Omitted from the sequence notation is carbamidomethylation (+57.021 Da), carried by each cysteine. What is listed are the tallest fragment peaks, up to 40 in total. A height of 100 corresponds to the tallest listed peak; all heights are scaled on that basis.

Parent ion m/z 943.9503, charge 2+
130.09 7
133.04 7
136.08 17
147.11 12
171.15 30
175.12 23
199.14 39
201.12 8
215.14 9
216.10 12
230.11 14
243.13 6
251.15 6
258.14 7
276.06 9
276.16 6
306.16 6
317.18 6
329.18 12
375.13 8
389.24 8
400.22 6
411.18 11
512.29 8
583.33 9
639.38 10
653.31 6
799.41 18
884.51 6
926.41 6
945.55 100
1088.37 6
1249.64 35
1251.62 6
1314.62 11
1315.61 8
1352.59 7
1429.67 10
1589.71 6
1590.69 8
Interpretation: VVVCDSGEEICHILEK (0.99)
Calculated mass: 1885.8914 Da; Matched intensity: 36%; Species: Schistosoma mansoni; Stretches of unproven order: S6-I10, H12-I13
Fragment annotation:
130.09 7 y1-NH3
133.04 7 immonium C(cam)
136.08 17 ?
147.11 12 y1
171.15 30 a2
175.12 23 ?
199.14 39 b2
201.12 8 ?
215.14 9 ?
216.10 12 ?
230.11 14 ?
243.13 6 ?
251.15 6 ?
258.14 7 y2-H2O
276.06 9 ?
276.16 6 y2
306.16 6 ?
317.18 6 ?
329.18 12 ?
375.13 8 int. VCD
389.24 8 y3
400.22 6 ?
411.18 11 int. ICH
512.29 8 ?
583.33 9 ?
639.38 10 y5
653.31 6 ?
799.41 18 y6
884.51 6 ?
926.41 6 ?
945.55 100 ?
1088.37 6 ?
1249.64 35 ?
1251.62 6 ?
1314.62 11 y11
1315.61 8 ?
1352.59 7 ?
1429.67 10 y12
1589.71 6 y13
1590.69 8 ?

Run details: Species sampled: Schistosoma mansoni. Enzyme used for proteolysis: trypsin.